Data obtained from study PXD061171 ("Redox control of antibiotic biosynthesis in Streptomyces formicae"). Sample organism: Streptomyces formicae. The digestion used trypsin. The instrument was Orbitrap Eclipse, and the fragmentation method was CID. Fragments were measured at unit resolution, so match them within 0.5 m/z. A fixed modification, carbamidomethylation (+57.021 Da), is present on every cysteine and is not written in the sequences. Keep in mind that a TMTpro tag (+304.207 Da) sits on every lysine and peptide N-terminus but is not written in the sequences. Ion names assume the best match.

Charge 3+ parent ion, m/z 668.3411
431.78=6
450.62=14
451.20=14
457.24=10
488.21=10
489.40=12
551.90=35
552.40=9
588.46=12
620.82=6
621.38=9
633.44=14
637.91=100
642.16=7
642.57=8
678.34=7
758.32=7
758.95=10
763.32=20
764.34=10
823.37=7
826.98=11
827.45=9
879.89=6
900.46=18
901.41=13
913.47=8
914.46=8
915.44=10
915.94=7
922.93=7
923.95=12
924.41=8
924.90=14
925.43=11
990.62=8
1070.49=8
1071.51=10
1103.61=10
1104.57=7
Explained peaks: {"431.78": "b5++", "451.20": "y7++", "488.21": "y4", "489.40": "b2", "551.90": "b8++", "588.46": "b3", "620.82": "b9++", "763.32": "y6", "764.34": "y6 iso1", "823.37": "b12++", "900.46": "y7", "901.41": "y7 iso1", "915.44": "b14++ or b6-H2O", "990.62": "b7", "1070.49": "y9", "1103.61": "b8", "1104.57": "b8 iso1"}
Top hit: ALVNCAGLHCDEIAR
P(correct): 0.99
PTMs: only the fixed ones | Molecular formula: C77[13C]7H140N24[15N]2O26S2 | Precursor error: -1.7 ppm | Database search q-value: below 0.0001 | Taxon: Streptomyces formicae